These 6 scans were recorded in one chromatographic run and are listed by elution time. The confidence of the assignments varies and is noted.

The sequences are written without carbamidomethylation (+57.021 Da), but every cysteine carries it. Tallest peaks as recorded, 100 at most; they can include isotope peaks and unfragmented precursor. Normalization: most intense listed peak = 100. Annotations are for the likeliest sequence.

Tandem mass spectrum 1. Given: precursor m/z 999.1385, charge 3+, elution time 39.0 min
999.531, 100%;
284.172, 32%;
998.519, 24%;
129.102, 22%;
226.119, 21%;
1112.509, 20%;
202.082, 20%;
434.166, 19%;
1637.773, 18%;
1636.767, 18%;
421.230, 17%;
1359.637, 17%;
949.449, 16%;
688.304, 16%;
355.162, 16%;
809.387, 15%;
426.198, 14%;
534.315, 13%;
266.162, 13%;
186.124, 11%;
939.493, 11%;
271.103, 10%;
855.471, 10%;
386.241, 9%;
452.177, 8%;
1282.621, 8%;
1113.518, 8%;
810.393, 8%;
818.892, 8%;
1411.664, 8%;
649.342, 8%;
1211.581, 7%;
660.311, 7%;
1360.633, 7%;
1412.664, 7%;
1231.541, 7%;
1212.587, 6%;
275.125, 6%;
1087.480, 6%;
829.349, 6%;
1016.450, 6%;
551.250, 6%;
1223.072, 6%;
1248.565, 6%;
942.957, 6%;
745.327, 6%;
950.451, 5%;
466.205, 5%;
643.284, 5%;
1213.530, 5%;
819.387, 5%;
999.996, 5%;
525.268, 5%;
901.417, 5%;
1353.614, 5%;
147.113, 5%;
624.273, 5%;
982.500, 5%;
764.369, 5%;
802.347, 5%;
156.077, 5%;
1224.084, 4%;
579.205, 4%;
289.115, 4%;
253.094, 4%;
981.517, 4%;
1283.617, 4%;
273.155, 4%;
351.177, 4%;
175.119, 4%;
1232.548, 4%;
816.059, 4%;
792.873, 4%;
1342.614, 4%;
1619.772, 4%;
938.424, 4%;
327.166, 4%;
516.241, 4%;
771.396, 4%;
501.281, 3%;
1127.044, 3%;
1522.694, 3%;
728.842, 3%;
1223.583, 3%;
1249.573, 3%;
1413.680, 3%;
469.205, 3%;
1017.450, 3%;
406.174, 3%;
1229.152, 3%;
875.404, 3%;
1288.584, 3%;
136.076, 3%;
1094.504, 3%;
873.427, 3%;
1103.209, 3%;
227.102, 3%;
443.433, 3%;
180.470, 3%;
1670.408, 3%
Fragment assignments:
m/z 129.10: y1-H2O
m/z 136.08: imm(Y)
m/z 147.11: y1
m/z 186.12: GK internal
m/z 202.08: b2
m/z 226.12: PQ internal
m/z 266.16: y2-H2O
m/z 271.10: b3-H2O
m/z 273.16: SGK internal
m/z 275.13: HH internal
m/z 284.17: y2
m/z 289.12: b3
m/z 351.18: VHGG internal
m/z 355.16: PQE internal
m/z 421.23: y3
m/z 426.20: PQEA internal
m/z 434.17: b4-H2O
m/z 452.18: b4
m/z 525.27: PQEAV internal
m/z 534.32: y4
m/z 551.25: b5
m/z 649.34: y5
m/z 660.31: a6
m/z 688.30: b6
m/z 728.84: b15++
m/z 745.33: b7
m/z 764.37: y6
m/z 792.87: b16++
m/z 802.35: b8
m/z 818.89: y14++
m/z 819.39: y14++ 13C
m/z 873.43: a9
m/z 875.40: y7-NH3
m/z 901.42: b9
m/z 949.45: y8
m/z 950.45: y8 13C
m/z 1016.45: b10
m/z 1017.45: b10 13C
m/z 1087.48: b11
m/z 1094.50: y9-H2O
m/z 1112.51: y9
m/z 1113.52: y9 13C
m/z 1211.58: y10
m/z 1212.59: y10 13C
m/z 1213.53: b13-H2O
m/z 1223.07: y23++
m/z 1223.58: y23++ 13C
m/z 1224.08: y23++ 13C2
m/z 1231.54: b13
m/z 1232.55: b13 13C
m/z 1282.62: y11
m/z 1283.62: y11 13C
m/z 1342.61: b14-NH3
m/z 1359.64: b14
m/z 1360.63: b14 13C
m/z 1411.66: y12
m/z 1412.66: y12 13C
m/z 1522.69: y13-NH3
m/z 1636.77: y14
m/z 1637.77: y14 13C
Possible peptides:
* NSSYVHGGVDASGKPQEAVYGQN(deam)DIHHK, probability 95%
Theoretical neutral mass: 2994.3856 Da
Protein match: Ras GTPase-activating protein-binding protein 2 (G3BP2, Q9UN86)

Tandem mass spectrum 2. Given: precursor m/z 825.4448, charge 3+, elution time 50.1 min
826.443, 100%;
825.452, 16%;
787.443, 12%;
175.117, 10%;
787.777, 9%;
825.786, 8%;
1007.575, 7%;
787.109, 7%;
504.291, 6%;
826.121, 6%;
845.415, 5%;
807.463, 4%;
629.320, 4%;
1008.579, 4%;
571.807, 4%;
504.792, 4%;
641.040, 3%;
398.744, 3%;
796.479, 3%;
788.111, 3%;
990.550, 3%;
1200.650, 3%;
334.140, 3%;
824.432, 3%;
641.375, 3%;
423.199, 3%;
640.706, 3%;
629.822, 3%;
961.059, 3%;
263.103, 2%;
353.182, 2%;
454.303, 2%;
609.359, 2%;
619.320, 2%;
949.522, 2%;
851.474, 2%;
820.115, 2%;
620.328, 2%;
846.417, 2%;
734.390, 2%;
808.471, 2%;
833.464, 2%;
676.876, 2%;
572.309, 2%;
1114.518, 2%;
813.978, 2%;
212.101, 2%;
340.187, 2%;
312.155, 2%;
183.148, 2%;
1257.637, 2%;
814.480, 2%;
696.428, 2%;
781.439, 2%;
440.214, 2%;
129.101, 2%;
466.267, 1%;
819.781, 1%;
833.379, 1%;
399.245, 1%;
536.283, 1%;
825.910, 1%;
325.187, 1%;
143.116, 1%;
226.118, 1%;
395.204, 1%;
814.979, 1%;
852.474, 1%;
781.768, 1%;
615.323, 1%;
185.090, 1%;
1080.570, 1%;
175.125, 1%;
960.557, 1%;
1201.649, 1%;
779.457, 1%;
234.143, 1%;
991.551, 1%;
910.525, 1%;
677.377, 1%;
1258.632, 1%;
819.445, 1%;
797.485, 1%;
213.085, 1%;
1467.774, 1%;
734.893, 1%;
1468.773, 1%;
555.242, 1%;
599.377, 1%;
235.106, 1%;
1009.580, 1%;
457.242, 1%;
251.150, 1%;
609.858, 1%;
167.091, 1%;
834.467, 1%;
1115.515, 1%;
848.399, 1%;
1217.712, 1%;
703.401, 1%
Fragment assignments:
m/z 175.12: y1
m/z 185.09: a2
m/z 213.09: b2
m/z 312.16: b3
m/z 325.19: PVQ internal
m/z 353.18: PSAP internal
m/z 398.74: y7++
m/z 399.25: y7++ 13C
m/z 440.21: b4
m/z 466.27: PSAPL internal
m/z 504.29: y9++
m/z 504.79: y9++ 13C
m/z 555.24: b5
m/z 609.36: y11++
m/z 609.86: y11++ 13C
m/z 629.32: b11++
m/z 629.82: b11++ 13C
m/z 734.39: b13++
m/z 734.89: b13++ 13C
m/z 779.46: y7-NH3
m/z 787.11: y21+++
m/z 787.44: y21+++ 13C
m/z 787.78: y21+++ 13C2
m/z 788.11: y21+++ 13C3
m/z 796.48: y7
m/z 797.49: y7 13C
m/z 813.98: y15++
m/z 814.48: y15++ 13C
m/z 814.98: y15++ 13C2
m/z 819.45: prec-H2O+++
m/z 819.78: prec-H2O+++ 13C
m/z 820.12: prec-H2O+++ 13C2
m/z 825.45: prec+++
m/z 825.79: prec+++ 13C
m/z 826.12: prec+++ 13C2
m/z 848.40: b7
m/z 910.53: y8
m/z 960.56: y17++
m/z 961.06: y17++ 13C
m/z 990.55: y9-NH3
m/z 991.55: y9-NH3 13C
m/z 1007.58: y9
m/z 1008.58: y9 13C
m/z 1009.58: y9 13C2
m/z 1217.71: y11
m/z 1257.64: b11
m/z 1258.63: b11 13C
m/z 1467.77: b13
m/z 1468.77: b13 13C
Possible peptides:
* DPVQDHRPLAQPLPNPSAPLRR, probability 90%
Theoretical neutral mass: 2473.3302 Da
Protein match: Katanin p80 WD40 repeat-containing subunit B1 (KATNB1, Q9BVA0)

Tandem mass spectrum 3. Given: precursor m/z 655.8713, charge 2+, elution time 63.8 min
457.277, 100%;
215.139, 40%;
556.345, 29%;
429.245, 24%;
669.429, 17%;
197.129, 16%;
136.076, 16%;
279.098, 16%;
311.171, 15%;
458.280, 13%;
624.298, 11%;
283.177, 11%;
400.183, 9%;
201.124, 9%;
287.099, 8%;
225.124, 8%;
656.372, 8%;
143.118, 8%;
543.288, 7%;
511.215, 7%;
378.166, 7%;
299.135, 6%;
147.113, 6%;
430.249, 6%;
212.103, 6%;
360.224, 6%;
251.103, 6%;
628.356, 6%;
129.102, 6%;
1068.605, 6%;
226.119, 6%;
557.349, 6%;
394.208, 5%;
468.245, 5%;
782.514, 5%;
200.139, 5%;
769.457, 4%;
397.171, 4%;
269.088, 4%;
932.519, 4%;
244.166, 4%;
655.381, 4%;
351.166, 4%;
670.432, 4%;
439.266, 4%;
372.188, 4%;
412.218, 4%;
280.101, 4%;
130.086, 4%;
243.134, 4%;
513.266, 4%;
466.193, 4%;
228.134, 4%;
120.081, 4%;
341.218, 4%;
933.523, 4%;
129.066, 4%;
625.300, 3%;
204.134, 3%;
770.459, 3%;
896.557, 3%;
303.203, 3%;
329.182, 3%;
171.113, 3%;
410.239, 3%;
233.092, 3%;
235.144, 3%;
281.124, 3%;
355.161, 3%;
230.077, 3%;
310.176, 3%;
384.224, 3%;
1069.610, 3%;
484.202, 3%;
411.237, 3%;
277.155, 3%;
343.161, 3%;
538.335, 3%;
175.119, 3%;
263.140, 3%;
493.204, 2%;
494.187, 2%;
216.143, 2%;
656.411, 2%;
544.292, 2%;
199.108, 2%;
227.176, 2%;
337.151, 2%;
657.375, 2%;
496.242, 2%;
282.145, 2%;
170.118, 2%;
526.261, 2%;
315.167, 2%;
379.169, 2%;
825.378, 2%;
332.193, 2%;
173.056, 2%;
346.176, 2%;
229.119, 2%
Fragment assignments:
m/z 129.10: y1-H2O
m/z 130.09: y1-NH3
m/z 143.12: IG-CO internal
m/z 147.11: y1
m/z 171.11: IG internal
m/z 173.06: GD internal
m/z 197.13: VP internal
m/z 200.14: NL-CO internal
m/z 212.10: PGG internal
m/z 215.14: a2
m/z 216.14: a2 13C
m/z 225.12: b2-H2O
m/z 227.18: LI internal
m/z 228.13: NL internal
m/z 230.08: DN internal
m/z 243.13: b2
m/z 282.15: b3-H2O
m/z 287.10: GDN internal
m/z 303.20: y3
m/z 311.17: VPGG internal
m/z 341.22: NLI internal
m/z 343.16: DNL internal
m/z 360.22: y4
m/z 397.17: b4-H2O
m/z 400.18: IGDN internal
m/z 457.28: y5
m/z 458.28: y5 13C
m/z 511.22: b5-H2O
m/z 556.35: y6
m/z 557.35: y6 13C
m/z 624.30: b6-H2O
m/z 625.30: b6-H2O 13C
m/z 669.43: y7
m/z 670.43: y7 13C
m/z 782.51: y8
m/z 896.56: y9
m/z 1068.61: y11
m/z 1069.61: y11 13C
Possible peptides:
* Q(deam)IGDNLIVPGGVK, probability 99%
Theoretical neutral mass: 1309.7242 Da
Protein match: Dihydropyrimidinase-related protein 3 (DPYSL3, Q14195)

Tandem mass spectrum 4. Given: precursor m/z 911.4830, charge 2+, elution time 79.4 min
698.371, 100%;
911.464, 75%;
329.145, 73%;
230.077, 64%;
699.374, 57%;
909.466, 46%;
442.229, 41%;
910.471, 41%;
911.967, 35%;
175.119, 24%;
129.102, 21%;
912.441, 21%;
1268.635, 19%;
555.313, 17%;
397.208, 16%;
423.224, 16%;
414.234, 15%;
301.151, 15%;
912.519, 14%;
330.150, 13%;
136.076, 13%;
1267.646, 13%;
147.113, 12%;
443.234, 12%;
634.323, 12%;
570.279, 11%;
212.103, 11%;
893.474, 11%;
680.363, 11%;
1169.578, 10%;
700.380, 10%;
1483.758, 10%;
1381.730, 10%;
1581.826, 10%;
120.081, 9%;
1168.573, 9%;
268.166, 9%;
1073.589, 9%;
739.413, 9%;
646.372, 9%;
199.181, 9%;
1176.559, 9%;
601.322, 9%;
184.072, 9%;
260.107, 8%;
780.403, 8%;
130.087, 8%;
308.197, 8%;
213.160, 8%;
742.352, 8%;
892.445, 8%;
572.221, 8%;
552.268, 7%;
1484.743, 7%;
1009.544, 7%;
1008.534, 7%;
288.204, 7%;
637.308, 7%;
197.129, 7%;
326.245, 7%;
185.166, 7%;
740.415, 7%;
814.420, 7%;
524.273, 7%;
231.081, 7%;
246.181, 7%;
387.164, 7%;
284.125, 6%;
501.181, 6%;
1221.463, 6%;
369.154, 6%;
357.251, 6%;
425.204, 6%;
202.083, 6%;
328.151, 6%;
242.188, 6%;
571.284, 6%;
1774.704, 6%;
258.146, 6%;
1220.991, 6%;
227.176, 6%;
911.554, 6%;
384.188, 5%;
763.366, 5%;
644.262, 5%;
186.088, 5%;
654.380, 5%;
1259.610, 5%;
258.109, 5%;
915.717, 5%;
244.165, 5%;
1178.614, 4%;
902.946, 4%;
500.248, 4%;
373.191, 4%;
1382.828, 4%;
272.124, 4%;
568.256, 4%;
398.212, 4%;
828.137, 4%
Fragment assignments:
m/z 129.10: y1-H2O
m/z 130.09: y1-NH3
m/z 147.11: y1
m/z 185.17: VL-CO internal
m/z 197.13: VP internal
m/z 199.18: LI-CO internal
m/z 202.08: a2
m/z 212.10: PN internal
m/z 213.16: VL internal
m/z 227.18: LI internal
m/z 230.08: b2
m/z 231.08: b2 13C
m/z 258.15: y2-H2O
m/z 260.11: VC internal
m/z 301.15: a3
m/z 308.20: PPI internal
m/z 326.25: VLI internal
m/z 329.15: b3
m/z 330.15: b3 13C
m/z 373.19: IVC internal
m/z 414.23: a4
m/z 423.22: PPID internal
m/z 425.20: b4-NH3
m/z 442.23: b4
m/z 443.23: b4 13C
m/z 552.27: PPIDE internal
m/z 555.31: b5
m/z 601.32: y5
m/z 634.32: y11++
m/z 654.38: b6
m/z 680.36: y6-H2O
m/z 698.37: y6
m/z 699.37: y6 13C
m/z 700.38: y6 13C2
m/z 814.42: b7
m/z 892.45: y8-NH3
m/z 909.47: y8
m/z 910.47: y8 13C
m/z 1008.53: y9
m/z 1009.54: y9 13C
m/z 1168.57: y10
m/z 1169.58: y10 13C
m/z 1267.65: y11
Possible peptides:
* N(deam)NVLIVCVPNPPIDEK, probability 45%
* NN(deam)VLIVCVPNPPIDEK, probability 40%
Protein match: Nuclear pore complex protein Nup50 (NUP50, Q9UKX7)

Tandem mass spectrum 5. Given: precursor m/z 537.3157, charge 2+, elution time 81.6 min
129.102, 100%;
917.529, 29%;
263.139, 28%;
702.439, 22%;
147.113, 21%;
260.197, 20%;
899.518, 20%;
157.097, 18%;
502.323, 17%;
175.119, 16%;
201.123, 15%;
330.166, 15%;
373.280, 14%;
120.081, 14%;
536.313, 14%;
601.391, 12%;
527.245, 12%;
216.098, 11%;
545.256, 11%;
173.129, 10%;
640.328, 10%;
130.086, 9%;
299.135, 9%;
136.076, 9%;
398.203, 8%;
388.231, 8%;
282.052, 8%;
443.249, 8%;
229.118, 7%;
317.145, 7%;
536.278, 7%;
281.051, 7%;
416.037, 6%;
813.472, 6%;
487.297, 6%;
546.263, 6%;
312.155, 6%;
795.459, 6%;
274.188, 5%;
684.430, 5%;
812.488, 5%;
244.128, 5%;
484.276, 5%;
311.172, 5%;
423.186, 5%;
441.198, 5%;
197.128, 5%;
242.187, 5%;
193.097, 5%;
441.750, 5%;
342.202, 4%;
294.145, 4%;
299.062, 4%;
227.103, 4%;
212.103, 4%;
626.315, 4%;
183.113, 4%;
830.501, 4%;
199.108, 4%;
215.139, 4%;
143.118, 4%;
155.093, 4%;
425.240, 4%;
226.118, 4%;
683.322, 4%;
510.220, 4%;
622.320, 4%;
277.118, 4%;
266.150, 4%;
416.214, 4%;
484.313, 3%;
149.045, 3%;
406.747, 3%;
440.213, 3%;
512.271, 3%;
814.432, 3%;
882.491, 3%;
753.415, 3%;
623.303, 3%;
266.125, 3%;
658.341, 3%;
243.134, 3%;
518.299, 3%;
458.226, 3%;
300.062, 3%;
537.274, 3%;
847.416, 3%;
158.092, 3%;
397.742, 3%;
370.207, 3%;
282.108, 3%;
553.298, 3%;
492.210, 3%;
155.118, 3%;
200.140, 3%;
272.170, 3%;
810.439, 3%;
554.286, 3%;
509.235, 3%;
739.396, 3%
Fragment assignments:
m/z 129.10: a1
m/z 130.09: y1-NH3
m/z 147.11: y1
m/z 157.10: b1
m/z 173.13: TV-CO internal
m/z 183.11: TV-H2O internal
m/z 201.12: TV internal
m/z 215.14: EI-CO internal
m/z 216.10: SQ internal
m/z 226.12: b2-H2O
m/z 229.12: VE internal
m/z 242.19: y2-H2O
m/z 243.13: EI internal
m/z 244.13: b2
m/z 260.20: y2
m/z 299.14: SQT-H2O internal
m/z 312.16: TVE-H2O internal
m/z 317.15: SQT internal
m/z 330.17: TVE internal
m/z 342.20: VEI internal
m/z 373.28: y3
m/z 406.75: y7-H2O++
m/z 416.21: SQTV internal
m/z 443.25: TVEI internal
m/z 458.23: QTVE internal
m/z 484.31: y4-H2O
m/z 502.32: y4
m/z 601.39: y5
m/z 684.43: y6-H2O
m/z 702.44: y6
m/z 812.49: y7-H2O
m/z 813.47: y7-NH3
m/z 814.43: b7
m/z 830.50: y7
m/z 899.52: y8-H2O
m/z 917.53: y8
Possible peptides:
* (carb)-ISQTVEILK, probability 99%
Theoretical neutral mass: 1072.6128 Da
Protein match: Septin-5 (SEPTIN5, Q99719)

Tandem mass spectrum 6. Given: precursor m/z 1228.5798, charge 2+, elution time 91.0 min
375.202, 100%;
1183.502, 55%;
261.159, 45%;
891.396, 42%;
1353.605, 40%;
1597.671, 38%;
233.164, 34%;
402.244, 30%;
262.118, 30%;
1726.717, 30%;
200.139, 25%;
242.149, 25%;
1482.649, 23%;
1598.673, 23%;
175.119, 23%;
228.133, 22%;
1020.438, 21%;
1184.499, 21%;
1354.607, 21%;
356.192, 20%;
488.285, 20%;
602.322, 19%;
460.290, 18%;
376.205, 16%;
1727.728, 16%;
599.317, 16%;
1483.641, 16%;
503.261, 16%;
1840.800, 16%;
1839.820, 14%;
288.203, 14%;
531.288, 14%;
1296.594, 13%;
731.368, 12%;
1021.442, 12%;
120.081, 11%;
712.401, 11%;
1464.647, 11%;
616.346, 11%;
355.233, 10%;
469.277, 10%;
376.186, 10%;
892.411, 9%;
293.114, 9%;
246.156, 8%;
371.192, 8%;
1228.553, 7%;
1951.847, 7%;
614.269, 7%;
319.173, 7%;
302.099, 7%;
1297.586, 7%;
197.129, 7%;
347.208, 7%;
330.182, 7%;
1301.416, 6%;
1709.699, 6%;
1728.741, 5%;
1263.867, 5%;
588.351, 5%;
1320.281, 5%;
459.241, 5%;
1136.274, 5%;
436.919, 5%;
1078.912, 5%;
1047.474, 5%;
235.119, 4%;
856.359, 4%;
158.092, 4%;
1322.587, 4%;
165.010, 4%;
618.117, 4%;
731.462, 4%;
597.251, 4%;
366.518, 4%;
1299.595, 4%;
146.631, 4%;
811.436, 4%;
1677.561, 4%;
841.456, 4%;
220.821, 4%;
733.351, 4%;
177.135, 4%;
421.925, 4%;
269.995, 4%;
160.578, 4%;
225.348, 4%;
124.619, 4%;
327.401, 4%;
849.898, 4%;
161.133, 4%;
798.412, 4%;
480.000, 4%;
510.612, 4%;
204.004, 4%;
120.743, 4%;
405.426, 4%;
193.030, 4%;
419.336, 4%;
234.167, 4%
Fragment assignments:
m/z 120.08: imm(F)
m/z 158.09: y1-NH3
m/z 175.12: y1
m/z 200.14: NI-CO internal
m/z 228.13: NI internal
m/z 233.16: a2
m/z 234.17: a2 13C
m/z 242.15: IQ internal
m/z 261.16: b2
m/z 262.12: FN internal
m/z 288.20: y2
m/z 293.11: YE internal
m/z 302.10: DEG internal
m/z 347.21: a3
m/z 355.23: IQL internal
m/z 356.19: NIQ internal
m/z 371.19: QLE internal
m/z 375.20: b3
m/z 376.21: b3 13C
m/z 402.24: y3
m/z 460.29: a4
m/z 469.28: NIQL internal
m/z 488.29: b4
m/z 503.26: FNIQ internal
m/z 531.29: y4
m/z 588.35: a5
m/z 599.32: b5-NH3
m/z 602.32: y5
m/z 616.35: b5
m/z 712.40: b6-NH3
m/z 731.37: y6
m/z 891.40: y7
m/z 1020.44: y8
m/z 1021.44: y8 13C
m/z 1183.50: y9
m/z 1184.50: y9 13C
m/z 1296.59: y10
m/z 1297.59: y10 13C
m/z 1353.61: y11
m/z 1354.61: y11 13C
m/z 1464.65: y12-H2O
m/z 1482.65: y12
m/z 1483.64: y12 13C
m/z 1597.67: y13
m/z 1598.67: y13 13C
m/z 1709.70: y14-NH3
m/z 1726.72: y14
m/z 1727.73: y14 13C
m/z 1728.74: y14 13C2
Possible peptides:
* IFNIQLEDEGIYECEAENIR picked at isotope +1, probability 90%
Theoretical neutral mass: 2454.1373 Da
Protein match: Contactin-1 (CNTN1, Q12860)

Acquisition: The sample was prepared from Homo sapiens. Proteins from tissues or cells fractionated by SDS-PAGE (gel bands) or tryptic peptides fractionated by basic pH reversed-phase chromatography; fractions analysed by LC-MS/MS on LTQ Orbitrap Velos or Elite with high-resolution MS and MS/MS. The sample: clinical group: histologically normal; time: fetal; material: brain; extract: basic reversed-phase peptide fractionation; method: basic reversed-phase fractionation, LTQ Orbitrap Elite; fraction: 12. Proteins were subjected to digestion with trypsin. The method of fragmentation was HCD.